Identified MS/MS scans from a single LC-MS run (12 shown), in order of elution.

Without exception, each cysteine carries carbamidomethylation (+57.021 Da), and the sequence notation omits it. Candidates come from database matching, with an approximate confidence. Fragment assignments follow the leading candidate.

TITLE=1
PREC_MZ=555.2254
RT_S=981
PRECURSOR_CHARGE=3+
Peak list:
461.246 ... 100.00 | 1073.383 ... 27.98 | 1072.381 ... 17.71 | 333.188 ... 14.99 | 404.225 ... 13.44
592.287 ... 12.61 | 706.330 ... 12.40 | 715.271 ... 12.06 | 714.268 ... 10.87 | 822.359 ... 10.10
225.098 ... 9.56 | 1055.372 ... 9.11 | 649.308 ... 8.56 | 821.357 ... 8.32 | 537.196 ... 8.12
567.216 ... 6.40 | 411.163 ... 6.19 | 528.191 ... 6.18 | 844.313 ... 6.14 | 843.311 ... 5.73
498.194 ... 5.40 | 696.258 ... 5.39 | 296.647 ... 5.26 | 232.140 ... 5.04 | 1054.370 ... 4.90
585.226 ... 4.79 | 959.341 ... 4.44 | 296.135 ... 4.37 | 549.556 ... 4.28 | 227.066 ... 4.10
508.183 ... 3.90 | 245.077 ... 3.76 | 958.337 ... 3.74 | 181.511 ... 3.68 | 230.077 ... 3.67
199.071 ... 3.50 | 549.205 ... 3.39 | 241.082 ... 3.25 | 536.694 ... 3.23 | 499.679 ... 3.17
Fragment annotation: b2 225.098, internal ED-H2O 227.066, internal DGG 230.077, y2 232.140, internal ED 245.077, b3 296.135, y6++ 296.647, y3 333.188, y4 404.225, b4 411.163, y5 461.246, b5 498.194, b10++ 508.183, b11++ 536.694, b6-H2O 567.216, b6 585.226, y6 592.287, y7 649.308, b7-H2O 696.258, y8 706.330, b7 714.268, y9 821.357, b8 843.311, b8 13C 844.313, b9 958.337, b9 13C 959.341, b11-H2O 1054.370, b11 1072.381
Assignment: SHADSSEEDGGMGATGR (near certain, 99%)
Protein match: Cyclic nucleotide-binding domain-containing protein (CHLRE_06g278650v5, A0A2K3DPH1)
Precursor neutral mass: 1662.654 Da

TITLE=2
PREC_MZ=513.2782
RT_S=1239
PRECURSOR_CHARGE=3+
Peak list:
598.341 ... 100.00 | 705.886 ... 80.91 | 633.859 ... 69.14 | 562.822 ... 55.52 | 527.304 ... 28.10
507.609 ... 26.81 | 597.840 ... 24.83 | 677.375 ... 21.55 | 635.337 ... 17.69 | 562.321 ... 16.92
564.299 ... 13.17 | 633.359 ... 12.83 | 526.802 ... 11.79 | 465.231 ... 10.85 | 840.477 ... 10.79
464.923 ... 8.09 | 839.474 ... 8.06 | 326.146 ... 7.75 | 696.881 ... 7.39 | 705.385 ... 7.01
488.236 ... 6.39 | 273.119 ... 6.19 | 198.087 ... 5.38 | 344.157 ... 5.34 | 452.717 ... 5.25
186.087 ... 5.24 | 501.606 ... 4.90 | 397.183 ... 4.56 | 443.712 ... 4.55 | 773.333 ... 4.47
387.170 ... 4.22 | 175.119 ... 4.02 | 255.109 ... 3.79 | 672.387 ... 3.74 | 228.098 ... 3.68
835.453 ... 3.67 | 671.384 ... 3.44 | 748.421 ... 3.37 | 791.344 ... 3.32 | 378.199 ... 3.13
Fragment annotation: y1 175.119, b3 186.087, b4-H2O 255.109, b4 273.119, b5-H2O 326.146, b5 344.157, b6-H2O 397.183, y10++ 526.802, y11++ 562.321, y12++ 597.840, y13++ 633.359, y6 671.384, y15++ 705.385, y8 839.474
Assignment: GAGSAAAGRPAPQSAIR (near certain, 99%)
Protein match: SAM domain-containing protein (CHLRE_16g687966v5, A0A2K3CW66)
Precursor neutral mass: 1536.813 Da
Likely co-fragmented peptide: GHHGDVTSLAVSSSGK, charge 3, m/z 513.59; its peaks: y4 378.199, y5 465.231, y6 564.299, y7 635.337, y8 748.421, b8 791.344, y9 835.453

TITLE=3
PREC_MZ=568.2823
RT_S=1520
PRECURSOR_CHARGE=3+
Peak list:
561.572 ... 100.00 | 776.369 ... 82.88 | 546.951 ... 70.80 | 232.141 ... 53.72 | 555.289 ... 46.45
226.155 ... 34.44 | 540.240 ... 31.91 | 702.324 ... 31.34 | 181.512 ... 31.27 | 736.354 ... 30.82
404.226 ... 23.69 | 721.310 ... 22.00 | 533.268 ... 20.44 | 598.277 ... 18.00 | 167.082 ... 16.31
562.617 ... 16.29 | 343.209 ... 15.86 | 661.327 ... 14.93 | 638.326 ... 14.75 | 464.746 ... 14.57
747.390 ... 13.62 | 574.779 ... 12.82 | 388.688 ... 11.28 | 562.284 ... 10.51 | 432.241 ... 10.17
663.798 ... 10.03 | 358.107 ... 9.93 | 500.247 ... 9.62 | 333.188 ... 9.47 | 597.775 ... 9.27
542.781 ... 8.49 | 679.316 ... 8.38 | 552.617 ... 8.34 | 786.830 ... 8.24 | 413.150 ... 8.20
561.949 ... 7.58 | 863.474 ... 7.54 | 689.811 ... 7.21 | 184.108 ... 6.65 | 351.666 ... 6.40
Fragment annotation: y2 232.141, b3 343.209, b6++ 351.666, y7++ 388.688, y10-CH4SO++ 542.781, prec-CH4SO+++ 546.951, b5 555.289, prec-H2O+++ 562.284, prec-H2O+++ 13C 562.617, y10++ 574.779, b6-CH4SO 638.326, y6 679.316, b6 702.324, b13++ 736.354, y7 776.369, b8-CH4SO 863.474
Assignment: RSVPDM(ox)PKPNAFDGR (very likely, 90%)
Protein match: Uncharacterized protein (CHLRE_14g612250v5, A0A2K3CXB9)
Precursor neutral mass: 1701.825 Da
Likely co-fragmented peptide: QMDMEKM(ox)EQEASAR, charge 3, m/z 567.24; its peaks: y3 333.188, y4 404.226, y5 533.268, y6 661.327

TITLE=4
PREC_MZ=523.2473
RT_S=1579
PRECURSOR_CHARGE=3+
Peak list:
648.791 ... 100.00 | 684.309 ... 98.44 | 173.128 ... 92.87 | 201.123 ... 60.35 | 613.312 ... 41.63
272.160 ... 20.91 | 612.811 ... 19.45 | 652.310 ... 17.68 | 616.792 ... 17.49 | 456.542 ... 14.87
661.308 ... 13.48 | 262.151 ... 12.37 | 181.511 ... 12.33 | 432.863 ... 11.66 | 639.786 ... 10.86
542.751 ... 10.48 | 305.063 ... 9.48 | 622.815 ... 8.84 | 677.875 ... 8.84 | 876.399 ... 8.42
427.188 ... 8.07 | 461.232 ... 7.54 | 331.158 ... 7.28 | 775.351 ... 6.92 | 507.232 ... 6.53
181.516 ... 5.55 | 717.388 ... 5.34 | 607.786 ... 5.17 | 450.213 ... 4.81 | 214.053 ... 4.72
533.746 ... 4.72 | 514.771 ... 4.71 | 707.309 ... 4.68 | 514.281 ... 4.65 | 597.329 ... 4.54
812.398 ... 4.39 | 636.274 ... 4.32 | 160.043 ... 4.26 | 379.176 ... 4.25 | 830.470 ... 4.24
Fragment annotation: a2 173.128, b2 201.123, b3 272.160, y6++ 331.158, y3 379.176, y12+++ 432.863, y4 450.213, y13+++ 456.542, y9++ 507.232, y10-H2O++ 533.746, y10++ 542.751, y12-CH4SO++ 616.792, internal PDAHTN 636.274, y12-H2O++ 639.786, y12++ 648.791, y13-CH4SO++ 652.310, y6 661.308, y13++ 684.309, y7 775.351, y8-CH4SO 812.398, y8 876.399
Assignment: SLAPDAHTNPNAGM(ox)R (near certain, 99%)
Protein match: VIT domain-containing protein (CHLRE_06g297800v5, A0A2K3DQQ3)
Precursor neutral mass: 1566.720 Da

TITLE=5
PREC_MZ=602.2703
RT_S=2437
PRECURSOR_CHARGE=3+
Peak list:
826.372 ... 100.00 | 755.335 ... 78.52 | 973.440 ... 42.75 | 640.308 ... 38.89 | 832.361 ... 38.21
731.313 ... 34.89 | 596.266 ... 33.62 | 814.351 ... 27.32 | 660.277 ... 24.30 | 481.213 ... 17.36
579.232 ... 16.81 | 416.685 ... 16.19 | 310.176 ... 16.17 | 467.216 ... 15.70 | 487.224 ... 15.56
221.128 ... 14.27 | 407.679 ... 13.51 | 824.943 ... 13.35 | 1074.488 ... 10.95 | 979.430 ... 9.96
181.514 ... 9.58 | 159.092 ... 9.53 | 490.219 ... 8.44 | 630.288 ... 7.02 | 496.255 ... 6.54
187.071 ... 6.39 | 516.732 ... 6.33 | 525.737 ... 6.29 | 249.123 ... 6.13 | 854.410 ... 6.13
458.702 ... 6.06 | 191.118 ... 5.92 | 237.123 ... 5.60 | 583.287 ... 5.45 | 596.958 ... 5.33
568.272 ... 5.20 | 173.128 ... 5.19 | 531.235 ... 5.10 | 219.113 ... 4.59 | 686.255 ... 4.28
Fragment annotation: Imm-W 159.092, internal GE 187.071, internal FA-CO 191.118, internal FA 219.113, internal TF-CO 221.128, internal TF 249.123, y2 310.176, b8-H2O++ 407.679, b8++ 416.685, b9-H2O++ 481.213, y8++ 487.224, b9++ 490.219, y3 496.255, b10-H2O++ 516.732, b10++ 525.737, b5 531.235, y4 583.287, prec-H2O+++ 596.266, y5 640.308, b6 660.277, b7 731.313, y6 755.335, b8-H2O 814.351, y7 826.372, b8 832.361, y8 973.440, b9 979.430, y9 1074.488
Assignment: KCGQGEATFADGSWYK (near certain, 99%)
Protein match: Uncharacterized protein (CHLRE_16g688650v5, A0A2K3CU52)
Precursor neutral mass: 1803.789 Da

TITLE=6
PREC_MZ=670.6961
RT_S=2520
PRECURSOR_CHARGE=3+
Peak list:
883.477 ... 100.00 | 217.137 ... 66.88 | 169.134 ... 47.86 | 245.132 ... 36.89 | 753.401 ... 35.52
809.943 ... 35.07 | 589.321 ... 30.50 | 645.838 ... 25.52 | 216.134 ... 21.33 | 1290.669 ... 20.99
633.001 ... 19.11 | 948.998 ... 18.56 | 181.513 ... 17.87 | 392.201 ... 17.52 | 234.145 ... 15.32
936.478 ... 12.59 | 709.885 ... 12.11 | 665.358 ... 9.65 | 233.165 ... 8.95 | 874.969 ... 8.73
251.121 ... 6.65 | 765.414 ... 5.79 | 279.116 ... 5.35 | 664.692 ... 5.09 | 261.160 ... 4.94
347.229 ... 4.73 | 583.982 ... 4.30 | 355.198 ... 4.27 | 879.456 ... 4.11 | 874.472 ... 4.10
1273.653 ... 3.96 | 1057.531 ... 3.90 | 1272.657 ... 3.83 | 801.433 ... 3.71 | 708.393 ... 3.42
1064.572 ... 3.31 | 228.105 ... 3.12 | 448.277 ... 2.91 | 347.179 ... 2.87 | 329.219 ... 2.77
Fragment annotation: y2-H2O 216.134, a2 217.137, internal FL-CO 233.165, y2 234.145, b2 245.132, internal MF-CO 251.121, internal FL 261.160, internal MF 279.116, y3-H2O 329.219, y3 347.229, internal KPE 355.198, b3 392.201, y4 448.277, y16+++ 589.321, y17+++ 633.001, y12++ 645.838, prec-H2O+++ 664.692, y6 708.393, y13++ 709.885, y14++ 753.401, y7 765.414, y15-NH3++ 801.433, y15++ 809.943, y16-H2O++ 874.472, y16-NH3++ 874.969, y8 879.456, y16++ 883.477, y9 936.478, y17++ 948.998, y10 1064.572, y12-H2O 1272.657, y12-NH3 1273.653, y12 1290.669
Assignment: LMFLSKPEKGNGPYTISK (near certain, 99%)
Protein match: Fungal lipase-type domain-containing protein (CHLRE_09g390615v5, A0A2K3DE56)
Precursor neutral mass: 2009.066 Da

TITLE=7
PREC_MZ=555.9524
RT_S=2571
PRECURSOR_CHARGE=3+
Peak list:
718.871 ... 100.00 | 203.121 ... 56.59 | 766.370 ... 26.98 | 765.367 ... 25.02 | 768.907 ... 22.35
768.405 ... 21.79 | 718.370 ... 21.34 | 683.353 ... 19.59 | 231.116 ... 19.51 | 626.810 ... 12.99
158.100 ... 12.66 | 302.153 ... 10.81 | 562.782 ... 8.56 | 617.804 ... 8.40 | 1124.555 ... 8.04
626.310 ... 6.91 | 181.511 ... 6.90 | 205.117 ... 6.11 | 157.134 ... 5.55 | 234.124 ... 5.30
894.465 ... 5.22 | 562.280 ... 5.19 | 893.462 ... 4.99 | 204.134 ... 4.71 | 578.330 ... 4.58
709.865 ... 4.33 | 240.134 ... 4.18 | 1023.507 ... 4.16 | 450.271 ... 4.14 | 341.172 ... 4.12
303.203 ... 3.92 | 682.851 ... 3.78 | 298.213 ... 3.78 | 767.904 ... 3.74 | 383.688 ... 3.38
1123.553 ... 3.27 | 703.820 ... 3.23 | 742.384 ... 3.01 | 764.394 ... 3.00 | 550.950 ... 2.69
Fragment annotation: a2 203.121, b2 231.116, b3 302.153, y9++ 562.280, y10++ 626.310, y11++ 682.851, y12++ 718.370, y6 765.367, y13++ 767.904, y7 893.462, y7 13C 894.465, y9 1123.553
Assignment: MVALQTEKPGYSWR (near certain, 99%)
Protein match: PAS domain-containing protein (CHLRE_17g708000v5, A0A2K3CPE2)
Precursor neutral mass: 1664.835 Da
Likely co-fragmented peptide: NFEHFNDGEQFVGK, charge 3, m/z 556.59; its peaks: y2 204.134, y3 303.203, y4 450.271, y5 578.330, y7 764.394

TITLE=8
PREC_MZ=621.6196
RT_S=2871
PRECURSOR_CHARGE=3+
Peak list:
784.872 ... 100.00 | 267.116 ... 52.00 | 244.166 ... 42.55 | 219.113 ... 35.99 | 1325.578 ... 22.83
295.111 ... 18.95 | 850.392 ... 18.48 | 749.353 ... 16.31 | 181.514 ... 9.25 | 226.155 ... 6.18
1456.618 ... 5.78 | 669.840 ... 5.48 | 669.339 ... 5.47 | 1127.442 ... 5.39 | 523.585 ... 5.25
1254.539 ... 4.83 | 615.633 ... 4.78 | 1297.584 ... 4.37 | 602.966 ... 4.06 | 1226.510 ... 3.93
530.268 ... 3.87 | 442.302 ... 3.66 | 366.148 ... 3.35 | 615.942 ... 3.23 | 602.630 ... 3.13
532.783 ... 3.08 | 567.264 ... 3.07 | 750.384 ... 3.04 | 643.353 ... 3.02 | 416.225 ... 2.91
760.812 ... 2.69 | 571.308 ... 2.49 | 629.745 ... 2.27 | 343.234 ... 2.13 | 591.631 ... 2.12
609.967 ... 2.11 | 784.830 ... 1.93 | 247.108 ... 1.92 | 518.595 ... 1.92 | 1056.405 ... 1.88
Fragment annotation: y2-H2O 226.155, y2 244.166, a2 267.116, b2 295.111, y3 343.234, b3 366.148, y4 442.302, y13+++ 523.585, y9++ 532.783, y14+++ 567.264, prec-NH3+++ 615.942, y11++ 669.339, y11++ 13C 669.840, y12++ 749.353, b12++ 760.812, y13++ 784.872, y14++ 850.392
Assignment: YMACCLMYRGDVVPK (near certain, 99%)
Precursor neutral mass: 1861.837 Da

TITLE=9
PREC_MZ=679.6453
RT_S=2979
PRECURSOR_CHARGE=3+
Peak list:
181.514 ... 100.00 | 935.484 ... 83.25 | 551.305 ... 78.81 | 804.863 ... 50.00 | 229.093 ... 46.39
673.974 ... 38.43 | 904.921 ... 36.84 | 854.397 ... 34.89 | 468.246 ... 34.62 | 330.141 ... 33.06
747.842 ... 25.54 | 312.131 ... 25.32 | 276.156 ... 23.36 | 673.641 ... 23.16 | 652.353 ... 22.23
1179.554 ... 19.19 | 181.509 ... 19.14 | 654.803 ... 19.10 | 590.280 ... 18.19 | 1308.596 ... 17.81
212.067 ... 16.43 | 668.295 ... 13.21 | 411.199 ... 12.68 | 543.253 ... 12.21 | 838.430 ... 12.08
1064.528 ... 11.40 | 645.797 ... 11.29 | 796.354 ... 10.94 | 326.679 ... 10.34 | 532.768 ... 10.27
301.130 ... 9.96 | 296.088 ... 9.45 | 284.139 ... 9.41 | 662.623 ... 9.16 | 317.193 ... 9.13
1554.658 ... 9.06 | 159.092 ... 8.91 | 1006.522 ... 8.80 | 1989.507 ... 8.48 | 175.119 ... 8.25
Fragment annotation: Imm-W 159.092, y1 175.119, b2-NH3 212.067, b2 229.093, y5++ 276.156, internal PW 284.139, internal NW 301.130, b3-H2O 312.131, y3 317.193, y6++ 326.679, b3 330.141, b4-H2O 411.199, y8++ 468.246, y9++ 532.768, b5 543.253, y5 551.305, y10++ 590.280, y11-H2O++ 645.797, y6 652.353, y11++ 654.803, prec-H2O+++ 673.641, prec-NH3+++ 673.974, y12++ 747.842, y13-NH3++ 796.354, y13++ 804.863, y7 838.430, y14++ 854.397, y15++ 904.921, y8 935.484, y9 1064.528, y10 1179.554, y11 1308.596
Assignment: NNTVNWEDEPWTPHAAR (near certain, 99%)
Protein match: PAS domain-containing protein (CHLRE_02g142166v5, A0A2K3E4J2)
Precursor neutral mass: 2035.914 Da

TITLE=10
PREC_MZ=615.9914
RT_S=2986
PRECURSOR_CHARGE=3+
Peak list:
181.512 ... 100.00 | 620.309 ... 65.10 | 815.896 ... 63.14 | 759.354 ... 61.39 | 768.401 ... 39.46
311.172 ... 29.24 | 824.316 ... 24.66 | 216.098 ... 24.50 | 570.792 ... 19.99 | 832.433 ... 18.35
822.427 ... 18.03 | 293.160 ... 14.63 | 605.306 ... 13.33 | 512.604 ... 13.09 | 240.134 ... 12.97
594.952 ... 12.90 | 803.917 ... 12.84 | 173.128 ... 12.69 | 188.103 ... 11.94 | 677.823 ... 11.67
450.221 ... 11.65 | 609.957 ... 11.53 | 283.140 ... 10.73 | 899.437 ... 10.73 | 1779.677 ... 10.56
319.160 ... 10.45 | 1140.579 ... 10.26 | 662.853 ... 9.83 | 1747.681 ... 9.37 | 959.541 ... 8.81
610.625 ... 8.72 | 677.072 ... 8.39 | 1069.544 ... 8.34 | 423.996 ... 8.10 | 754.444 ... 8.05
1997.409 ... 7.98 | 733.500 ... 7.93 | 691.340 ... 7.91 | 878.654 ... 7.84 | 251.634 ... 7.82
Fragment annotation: b2 240.134, internal APN 283.140, b3-H2O 293.160, b3 311.172, y3 319.160, y8++ 450.221, y15+++ 512.604, y11++ 570.792, y13++ 662.853, y6 691.340, y15++ 768.401, y16++ 803.917, y8 899.437, y10 1069.544, y11 1140.579
Assignment: (pyro)-QKAPNAIAGLHASWVGDK (very likely, 90%)
Protein match: Tyrosine specific protein phosphatases domain-containing protein (CHLRE_07g325724v5, A0A2K3DJD8)
Precursor neutral mass: 1844.952 Da

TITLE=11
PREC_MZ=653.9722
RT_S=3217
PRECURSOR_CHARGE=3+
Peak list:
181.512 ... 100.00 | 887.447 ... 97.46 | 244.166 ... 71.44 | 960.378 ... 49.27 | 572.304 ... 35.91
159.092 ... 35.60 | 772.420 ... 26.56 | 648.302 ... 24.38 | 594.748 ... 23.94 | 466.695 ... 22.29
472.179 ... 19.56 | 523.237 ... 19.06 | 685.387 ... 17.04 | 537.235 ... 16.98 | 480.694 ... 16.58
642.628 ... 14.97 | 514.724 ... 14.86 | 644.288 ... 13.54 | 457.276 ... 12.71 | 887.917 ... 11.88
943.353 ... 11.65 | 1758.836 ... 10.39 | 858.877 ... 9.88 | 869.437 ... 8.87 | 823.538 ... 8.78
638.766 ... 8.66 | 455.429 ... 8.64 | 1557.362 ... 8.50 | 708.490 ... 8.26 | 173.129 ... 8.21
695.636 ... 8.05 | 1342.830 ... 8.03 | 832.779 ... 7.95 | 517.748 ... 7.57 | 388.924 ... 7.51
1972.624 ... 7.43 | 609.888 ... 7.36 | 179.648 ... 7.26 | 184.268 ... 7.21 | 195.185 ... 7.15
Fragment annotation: Imm-W 159.092, y2 244.166, y4 457.276, b8-NH3++ 472.179, b8++ 480.694, b9++ 537.235, y5 572.304, b10++ 594.748, prec-NH3+++ 648.302, y6 685.387, y7 772.420, b15++ 858.877, y8-H2O 869.437, y8 887.447, b8-NH3 943.353, b8 960.378
Assignment: WAFHSCNGLDSLDNVPK (very likely, 90%)
Protein match: PhoD-like phosphatase domain-containing protein (CHLRE_01g045150v5, A0A2K3E7N7)
Precursor neutral mass: 1958.895 Da

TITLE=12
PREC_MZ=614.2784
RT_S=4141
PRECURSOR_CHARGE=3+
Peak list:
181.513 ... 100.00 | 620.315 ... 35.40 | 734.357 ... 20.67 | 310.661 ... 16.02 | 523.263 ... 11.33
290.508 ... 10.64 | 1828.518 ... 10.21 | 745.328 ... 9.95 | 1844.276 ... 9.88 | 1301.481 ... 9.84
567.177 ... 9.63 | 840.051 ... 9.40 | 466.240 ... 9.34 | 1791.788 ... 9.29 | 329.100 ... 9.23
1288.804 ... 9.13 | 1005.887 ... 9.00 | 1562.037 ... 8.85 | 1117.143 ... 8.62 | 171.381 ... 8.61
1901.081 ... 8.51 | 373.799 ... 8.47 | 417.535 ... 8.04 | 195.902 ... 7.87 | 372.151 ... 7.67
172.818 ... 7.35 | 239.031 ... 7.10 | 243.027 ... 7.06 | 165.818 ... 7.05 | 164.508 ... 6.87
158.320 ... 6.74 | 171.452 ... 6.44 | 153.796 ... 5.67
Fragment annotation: y6++ 310.661, y4 466.240, y5 523.263, y6 620.315, y7 734.357
Assignment: WSAWCAITMNPGYAGR (very likely, 90%)
Precursor neutral mass: 1839.813 Da

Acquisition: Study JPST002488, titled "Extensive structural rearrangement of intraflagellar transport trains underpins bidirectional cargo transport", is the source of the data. Origin (species): Chlamydomonas reinhardtii. Sample details: strain: CC-4422 (dhc1b-3, mt+); genotype: dhc1b-3 temperature-sensitive dynein-2 heavy chain mutant; material: cilia; treatment: 34 °C for 10 hours, in situ DSSO cross-linking; medium: Tris-acetate-phosphate (TAP); extract: DSSO cross-linked peptides, size exclusion chromatography fraction; fraction: SEC B12. The protease used was trypsin. The spectra were recorded on Orbitrap Eclipse.